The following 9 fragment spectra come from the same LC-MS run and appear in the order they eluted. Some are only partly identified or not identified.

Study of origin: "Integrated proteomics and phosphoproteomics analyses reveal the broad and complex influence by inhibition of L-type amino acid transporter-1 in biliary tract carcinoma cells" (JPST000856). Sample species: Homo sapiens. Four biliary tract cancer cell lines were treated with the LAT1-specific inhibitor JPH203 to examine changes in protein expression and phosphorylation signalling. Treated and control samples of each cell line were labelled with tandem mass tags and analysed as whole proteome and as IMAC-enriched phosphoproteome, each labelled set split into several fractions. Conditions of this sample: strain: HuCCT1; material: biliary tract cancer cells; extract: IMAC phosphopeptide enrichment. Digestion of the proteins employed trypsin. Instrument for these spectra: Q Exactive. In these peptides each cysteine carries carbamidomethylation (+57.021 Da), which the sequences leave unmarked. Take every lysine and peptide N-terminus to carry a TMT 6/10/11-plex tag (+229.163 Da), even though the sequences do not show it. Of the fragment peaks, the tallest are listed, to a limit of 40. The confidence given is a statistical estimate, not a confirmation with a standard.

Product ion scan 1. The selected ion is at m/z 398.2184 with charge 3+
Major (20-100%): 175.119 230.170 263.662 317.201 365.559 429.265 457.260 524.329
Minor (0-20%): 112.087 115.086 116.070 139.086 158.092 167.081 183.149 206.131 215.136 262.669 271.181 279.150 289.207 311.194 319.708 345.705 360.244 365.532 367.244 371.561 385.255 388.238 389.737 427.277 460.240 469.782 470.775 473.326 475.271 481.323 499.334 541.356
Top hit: TLPRS[+79.9663]GPR, low; alternatively T[+79.9663]LPRSGPR, very low
Fragment annotation under the best match: y1+ 175.119; precursor-H3PO4+++ 365.559; whole tag 230.170; b3+ 541.356; immonium R-NH3 112.087; y1-NH3+ 158.092

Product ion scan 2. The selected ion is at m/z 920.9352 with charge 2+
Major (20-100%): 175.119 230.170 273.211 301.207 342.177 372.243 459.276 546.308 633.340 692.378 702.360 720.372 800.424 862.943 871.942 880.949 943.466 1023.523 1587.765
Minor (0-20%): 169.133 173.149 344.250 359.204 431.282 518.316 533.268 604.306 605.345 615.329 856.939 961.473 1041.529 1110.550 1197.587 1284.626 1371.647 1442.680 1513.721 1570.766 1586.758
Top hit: AASSSSPGS[+79.9663]PVASSPSR, fairly high
Theoretical neutral mass: 1839.8567 Da
Bond coverage: 11 of 16
Protein: Golgi-specific brefeldin A-resistance guanine nucleotide exchange factor 1 (GBF1, Q92538)
Taxon: Homo sapiens
Fragment annotation: precursor-H3PO4++ 871.942; whole tag 230.170; y8+ 800.424; b1+ 301.207; b6+ 720.372; b5+ 633.340; b3+ 459.276; a1+ 273.211; b2+ 372.243; b9-H3PO4+ 943.466; y11-H3PO4+ 1023.523; y3-NH3+ 342.177; y1+ 175.119; b6-H2O+ 702.360; a6+ 692.378; b4+ 546.308; y5+ 533.268; y6+ 604.306; y15-H3PO4+ 1371.647; a5+ 605.345; y3+ 359.204; y16-H3PO4+ 1442.680; a2+ 344.250; y13-H3PO4+ 1197.587; b5-H2O+ 615.329; y12-H3PO4+ 1110.550; y14-H3PO4+ 1284.626; a3+ 431.282; a4+ 518.316

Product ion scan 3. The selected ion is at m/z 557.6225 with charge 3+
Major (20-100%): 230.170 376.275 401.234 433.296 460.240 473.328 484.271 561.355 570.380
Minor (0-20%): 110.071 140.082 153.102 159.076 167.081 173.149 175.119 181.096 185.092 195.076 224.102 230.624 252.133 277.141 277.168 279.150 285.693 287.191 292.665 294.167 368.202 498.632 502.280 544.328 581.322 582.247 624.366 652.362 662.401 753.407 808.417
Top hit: GNT[+79.9663]PATGTTQGK, high
Theoretical neutral mass: 1669.8442 Da
Bond coverage: 7 of 11
Protein: Ribosome-binding protein 1 (RRBP1, Q9P2E9)
Taxon: Homo sapiens
Fragment annotation: b3-H3PO4+ 484.271; y2+ 433.296; whole tag 230.170; y1+ 376.275; b2+ 401.234; y3+ 561.355; y3-NH3+ 544.328; b3+ 582.247; y4+ 662.401; b5-H3PO4+ 652.362; b1+ 287.191; int TG 159.076; b4-H3PO4+ 581.322; b6-H3PO4+ 753.407

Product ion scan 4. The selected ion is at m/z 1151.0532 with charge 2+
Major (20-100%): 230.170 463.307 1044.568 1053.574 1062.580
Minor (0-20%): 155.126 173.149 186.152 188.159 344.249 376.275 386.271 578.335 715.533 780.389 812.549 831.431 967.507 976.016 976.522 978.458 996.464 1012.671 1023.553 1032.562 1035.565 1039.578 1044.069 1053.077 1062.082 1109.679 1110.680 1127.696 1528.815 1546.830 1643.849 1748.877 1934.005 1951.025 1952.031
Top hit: RKS[+79.9663]LSDS[+79.9663]ESDDSK, low; alternatively RKS[+79.9663]LS[+79.9663]DSESDDSK, very low; alternatively RKSLS[+79.9663]DS[+79.9663]ESDDSK, very low
Protein: Chromobox protein homolog 3 (CBX3, Q13185)
Taxon: Homo sapiens
Fragment annotation under the best match: whole tag 230.170; y2+ 463.307; y3+ 578.335; b6-H3PO4+ 1127.696; b3-H3PO4+ 812.549; b1+ 386.271; y5+ 780.389; a2+ 715.533; y1+ 376.275; y7-H3PO4+ 978.458; b5-H3PO4+ 1012.671

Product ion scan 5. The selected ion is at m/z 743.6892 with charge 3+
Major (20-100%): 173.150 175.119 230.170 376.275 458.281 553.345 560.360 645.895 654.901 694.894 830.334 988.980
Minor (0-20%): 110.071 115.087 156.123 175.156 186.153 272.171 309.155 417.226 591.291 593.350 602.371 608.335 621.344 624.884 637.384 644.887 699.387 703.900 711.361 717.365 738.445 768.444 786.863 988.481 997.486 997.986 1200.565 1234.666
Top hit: GPHSPQVPSQVQS[+79.9663]PMTSR, low
Fragment annotation: whole tag 230.170; y1+ 175.119; b4+ 608.335; immonium H 110.071; y5+ 591.291; b6++ 417.226

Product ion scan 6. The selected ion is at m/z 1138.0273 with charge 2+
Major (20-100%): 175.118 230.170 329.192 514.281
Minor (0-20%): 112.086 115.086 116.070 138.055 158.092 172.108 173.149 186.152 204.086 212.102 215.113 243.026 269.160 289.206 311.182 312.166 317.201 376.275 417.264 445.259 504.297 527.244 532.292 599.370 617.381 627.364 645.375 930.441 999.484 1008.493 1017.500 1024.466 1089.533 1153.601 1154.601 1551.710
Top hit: SQSLPNS[+79.9663]LDYTQTSDPGR, fairly high
Theoretical neutral mass: 2274.0368 Da
Bond coverage: 7 of 17
Protein: Regulator of microtubule dynamics protein 3 (RMDN3, Q96TC7)
Taxon: Homo sapiens
Fragment annotation: y3+ 329.192; y1+ 175.118; b3-H2O+ 514.281; whole tag 230.170; y3-NH3+ 312.166; b4-H2O+ 627.364; b1+ 317.201; b2+ 445.259; b3+ 532.292; y9+ 1024.466; y1-NH3+ 158.092; b4+ 645.375; a1+ 289.206; a2+ 417.264; y3-H2O+ 311.182; a4+ 617.381; b9-H3PO4+ isotope 1154.601; y2-NH3+ 215.113; int PN 212.102; b9-H3PO4+ 1153.601; immonium R-NH3 112.086; a3+ 504.297

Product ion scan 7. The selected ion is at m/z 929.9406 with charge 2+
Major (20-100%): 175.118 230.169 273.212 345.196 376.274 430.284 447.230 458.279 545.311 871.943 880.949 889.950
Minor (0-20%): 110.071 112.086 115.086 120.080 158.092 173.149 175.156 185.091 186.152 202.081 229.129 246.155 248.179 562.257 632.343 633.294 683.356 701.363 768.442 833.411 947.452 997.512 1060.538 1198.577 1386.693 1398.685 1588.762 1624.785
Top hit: DISSS[+79.9663]LNSLADSNAR, fairly high
Theoretical neutral mass: 1857.8672 Da
Bond coverage: 12 of 14
Protein: Metastasis-associated protein MTA2 (MTA2, O94776)
Taxon: Homo sapiens
Fragment annotation: whole tag 230.169; b1+ 345.196; y4+ 447.230; precursor-H3PO4++ 880.949; y1+ 175.118; b2+ 458.279; b3+ 545.311; a2+ 430.284; b5-H3PO4+ 701.363; y8+ 833.411; y1-NH3+ 158.092; y5+ 562.257; immonium R-NH3 112.086; y2+ 246.155; y9+ 947.452; y6+ 633.294; b4+ 632.343; y10+ 1060.538; y2-NH3+ 229.129; int NS 202.081

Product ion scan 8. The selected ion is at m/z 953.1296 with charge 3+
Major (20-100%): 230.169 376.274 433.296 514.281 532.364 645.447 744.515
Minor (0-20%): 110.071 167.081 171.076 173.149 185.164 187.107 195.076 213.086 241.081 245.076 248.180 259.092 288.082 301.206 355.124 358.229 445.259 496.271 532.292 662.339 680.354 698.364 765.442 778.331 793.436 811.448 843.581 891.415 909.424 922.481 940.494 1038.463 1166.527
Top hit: AGSS[+79.9663]PSLEQDDGDEETSVVIVGK, fairly high
Theoretical neutral mass: 2856.3683 Da
Bond coverage: 12 of 22
Protein: Serine/threonine-protein kinase/endoribonuclease IRE1 (ERN1, O75460)
Taxon: Homo sapiens
Fragment annotation: y2+ 433.296; whole tag 230.169; y3+ 532.364; y4+ 645.447; b4-H3PO4+ 514.281; y5+ 744.515; y1+ 376.274; b7-H2O+ 891.415; b6-H2O+ 778.331; b8+ 1038.463; b2+ 358.229; b3+ 445.259; int EE-H2O 241.081; b7-H3PO4+ 811.448; b1+ 301.206; int DDG 288.082; b6-H3PO4+ 698.364; int DE 245.076; b9+ 1166.527; int EE 259.092; b7+ 909.424; b8-H3PO4+ 940.494; int SV 187.107; y6+ 843.581

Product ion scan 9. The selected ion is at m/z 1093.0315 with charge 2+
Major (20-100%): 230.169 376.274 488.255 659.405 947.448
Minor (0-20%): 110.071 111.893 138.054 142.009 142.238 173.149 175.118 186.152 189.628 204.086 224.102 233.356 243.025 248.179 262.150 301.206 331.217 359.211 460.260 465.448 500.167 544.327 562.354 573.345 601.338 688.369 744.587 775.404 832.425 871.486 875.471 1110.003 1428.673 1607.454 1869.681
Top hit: EELSSGDSLS[+79.9663]PDPWK, low; alternatively EELSSGDS[+79.9663]LSPDPWK, very low
Protein: Afadin (AFDN, P55196)
Taxon: Homo sapiens
Fragment annotation under the best match: y3+ 659.405; whole tag 230.169; y1+ 376.274; b7+ 947.448; b2+ 488.255; y2+ 562.354; b1+ 359.211; b3+ 601.338; a1+ 331.217; y5+ 871.486; b12-H3PO4+ 1428.673; a2+ 460.260; b4+ 688.369; b5+ 775.404; a3+ 573.345; b6+ 832.425